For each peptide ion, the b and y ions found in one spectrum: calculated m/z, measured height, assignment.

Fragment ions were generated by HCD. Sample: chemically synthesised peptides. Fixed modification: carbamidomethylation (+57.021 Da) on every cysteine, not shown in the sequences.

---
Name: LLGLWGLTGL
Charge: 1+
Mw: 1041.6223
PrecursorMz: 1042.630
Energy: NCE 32
mz_array: [132.102, 189.123, 227.175, 284.197, 290.171, 397.281, 403.255, 583.360, 640.382, 646.356, 753.466, 854.513, 911.535]
intensity_array: [2, 6, 55, 100, 18, 18, 4, 19, 48, 14, 16, 4, 3]
annotation: ["y1", "y2", "b2", "b3", "y3", "b4", "y4", "b5", "b6", "y6", "b7", "b8", "b9"]

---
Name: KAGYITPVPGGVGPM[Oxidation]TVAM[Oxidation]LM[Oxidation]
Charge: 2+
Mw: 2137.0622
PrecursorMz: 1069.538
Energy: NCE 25
mz_array: [166.053, 279.137, 420.224, 426.173, 497.210, 533.308, 596.278, 634.356, 697.326, 771.903, 821.437, 830.477, 856.956, 927.530, 930.473, 941.414, 984.551, 987.015, 998.436, 1041.573, 1097.504, 1140.641, 1154.525, 1197.663, 1211.547, 1308.600, 1441.751, 1504.721, 1641.867]
intensity_array: [6, 27, 4, 22, 33, 22, 4, 38, 3, 4, 6, 100, 17, 1, 29, 6, 4, 29, 20, 4, 2, 23, 2, 6, 2, 40, 3, 5, 1]
annotation: ["y1", "y2", "b4", "y3", "y4", "b5", "y5", "b6", "y6", "b16²⁺", "b17²⁺", "b8", "b18²⁺", "b9", "b19²⁺", "y8", "b10", "b20²⁺", "y9", "b11", "y10", "b12", "y11", "b13", "y12", "y13", "b15", "y15", "b17"]

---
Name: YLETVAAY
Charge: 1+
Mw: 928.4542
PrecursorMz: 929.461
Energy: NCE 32
mz_array: [182.081, 253.118, 277.155, 324.155, 406.197, 423.224, 507.245, 524.271, 606.313, 677.350, 748.388]
intensity_array: [14, 13, 100, 6, 50, 3, 40, 2, 10, 7, 2]
annotation: ["y1", "y2", "b2", "y3", "b3", "y4", "b4", "y5", "b5", "b6", "b7"]